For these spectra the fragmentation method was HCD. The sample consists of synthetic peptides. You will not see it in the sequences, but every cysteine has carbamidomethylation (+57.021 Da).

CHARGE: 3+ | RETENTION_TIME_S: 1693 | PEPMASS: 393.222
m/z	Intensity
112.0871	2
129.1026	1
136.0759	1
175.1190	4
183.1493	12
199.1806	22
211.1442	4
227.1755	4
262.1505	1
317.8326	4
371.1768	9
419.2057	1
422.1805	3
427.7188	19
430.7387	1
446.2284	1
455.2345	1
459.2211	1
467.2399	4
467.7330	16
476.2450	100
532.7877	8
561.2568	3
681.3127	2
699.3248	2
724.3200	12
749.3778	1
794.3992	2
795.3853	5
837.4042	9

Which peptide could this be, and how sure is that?
ILPLYRCSR, high

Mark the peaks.
112.0871	immonium R-NH3
136.0759	immonium Y
175.1190	y1
183.1493	internal-LP-CO
199.1806	a2
211.1442	internal-LP
227.1755	b2
262.1505	y2
317.8326	y7(3+)
371.1768	y5(2+)
419.2057	y6-NH3(2+)
422.1805	y3
427.7188	y6(2+)
467.2399	y7-H2O(2+)
467.7330	y7-NH3(2+)
476.2450	y7(2+)
532.7877	y8(2+)
561.2568	y4-NH3
724.3200	y5-NH3
837.4042	y6-NH3